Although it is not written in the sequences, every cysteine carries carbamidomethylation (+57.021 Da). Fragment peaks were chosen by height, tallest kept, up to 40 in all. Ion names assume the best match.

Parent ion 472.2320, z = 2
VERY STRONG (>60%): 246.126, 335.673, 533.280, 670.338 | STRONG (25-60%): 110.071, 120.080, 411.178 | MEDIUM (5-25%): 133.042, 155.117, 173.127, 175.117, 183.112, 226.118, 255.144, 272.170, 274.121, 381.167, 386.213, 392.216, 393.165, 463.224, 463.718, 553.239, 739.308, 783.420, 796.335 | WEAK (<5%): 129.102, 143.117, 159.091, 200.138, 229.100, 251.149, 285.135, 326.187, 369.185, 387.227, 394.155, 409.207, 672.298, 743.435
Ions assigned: y5 = 670.338, y5++ = 335.673, y4 = 533.280, a2 = 246.126, immonium F = 120.080, immonium H = 110.071, b3 = 411.178, precursor-NH3++ = 463.718, y3 = 386.213, y6++ = 392.216, y2 = 272.170, y2-NH3 = 255.144, a1 = 133.042, y1 = 175.117, b2 = 274.121, precursor-H2O++ = 463.224, b3-H2O = 393.165, y6 = 783.420, int LH = 251.149, int HF = 285.135, y3-NH3 = 369.185
Leading candidate: CLHFNPR
Probability correct: 99%
Not ruled out: nothing close
Mods: only the fixed ones
Elemental formula: C41H62N14O10S
Monoisotopic mass: 942.4494 Da
Mass error: +0.0 ppm
Bonds covered: 6 of 6
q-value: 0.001
Species: Homo sapiens
Order not fixed by the main ion series: none

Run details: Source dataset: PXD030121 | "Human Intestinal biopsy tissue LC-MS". Sample origin: Homo sapiens. The sample: material: colon biopsy tissue; clinical group: severe ulcerative colitis; treatment: none (no infliximab history). The proteins were cleaved with trypsin. Setup: Orbitrap Exploris 480, HCD.